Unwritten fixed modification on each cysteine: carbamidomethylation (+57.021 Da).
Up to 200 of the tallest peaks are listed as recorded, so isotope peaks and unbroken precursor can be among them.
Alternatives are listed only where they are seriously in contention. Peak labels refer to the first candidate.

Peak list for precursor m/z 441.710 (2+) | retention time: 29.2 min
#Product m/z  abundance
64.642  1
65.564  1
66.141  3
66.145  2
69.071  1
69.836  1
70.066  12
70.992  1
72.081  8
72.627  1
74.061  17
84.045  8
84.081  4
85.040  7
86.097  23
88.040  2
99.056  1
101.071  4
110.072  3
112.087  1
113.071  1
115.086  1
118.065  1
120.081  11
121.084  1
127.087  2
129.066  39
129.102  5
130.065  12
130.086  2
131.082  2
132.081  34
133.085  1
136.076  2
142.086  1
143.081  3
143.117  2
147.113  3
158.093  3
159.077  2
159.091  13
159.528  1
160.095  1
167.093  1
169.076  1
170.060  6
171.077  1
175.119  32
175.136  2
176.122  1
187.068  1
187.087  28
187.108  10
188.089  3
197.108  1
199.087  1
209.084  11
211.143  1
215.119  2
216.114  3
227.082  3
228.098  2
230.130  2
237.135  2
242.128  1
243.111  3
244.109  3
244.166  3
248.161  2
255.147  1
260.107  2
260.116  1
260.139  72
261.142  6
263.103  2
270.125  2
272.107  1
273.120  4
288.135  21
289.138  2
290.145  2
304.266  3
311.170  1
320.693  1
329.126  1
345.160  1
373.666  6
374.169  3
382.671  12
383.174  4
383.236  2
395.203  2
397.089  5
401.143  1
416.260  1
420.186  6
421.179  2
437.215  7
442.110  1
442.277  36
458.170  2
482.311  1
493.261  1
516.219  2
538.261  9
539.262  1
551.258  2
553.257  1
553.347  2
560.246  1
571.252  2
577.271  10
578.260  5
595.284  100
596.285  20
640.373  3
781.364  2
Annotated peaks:
175.119	y1
290.145	y2
437.215	y3
538.261	y4
595.284	y5
781.364	y6
288.135	b2
345.160	b3
158.093	y1-NH3
273.120	y2-NH3
420.186	y3-NH3
577.271	y5-H2O
578.260	y5-NH3
382.671	y6-NH3++
270.125	b2-H2O
74.061	a1
260.139	a2
131.082	GT-CO internal
159.077	GT internal
216.114	WG-CO internal
244.109	WG internal
263.103	FD internal
88.040	imm(D)
112.087	imm(R-NH3)
120.081	imm(F)
159.091	imm(W)
121.084	imm(F) M+1
160.095	imm(W) M+1
176.122	y1 M+1
261.142	a2 M+1
289.138	b2 M+1
383.174	y6-NH3++ M+1
539.262	y4 M+1
596.285	y5 M+1
Leading candidate: TWGTFDR - 99%
PTMs: none
Elemental formula: C40H55N11O12
Theoretical neutral mass: 881.4032 Da
Share of listed intensity explained: 51%
Bond coverage: 6 of 6
Neutral mass: 881.405 Da
Order not shown by the fragments: none

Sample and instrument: The sample was taken from Toxoplasma gondii GT1. The study characterises Daughter Cell Scaffold proteins (DCS1, DCS2, PP2A-B2/DCS3) needed for cytokinetic abscission in Toxoplasma gondii tachyzoites. HA-tagged auxin-degradable strains and the parental Tir1 strain were used in anti-HA co-immunoprecipitations, with input and bound fractions analysed by mass spectrometry to find interacting partners. Sample conditions: material: tachyzoites. The proteins underwent trypsin digestion. The peptides were measured on Q Exactive.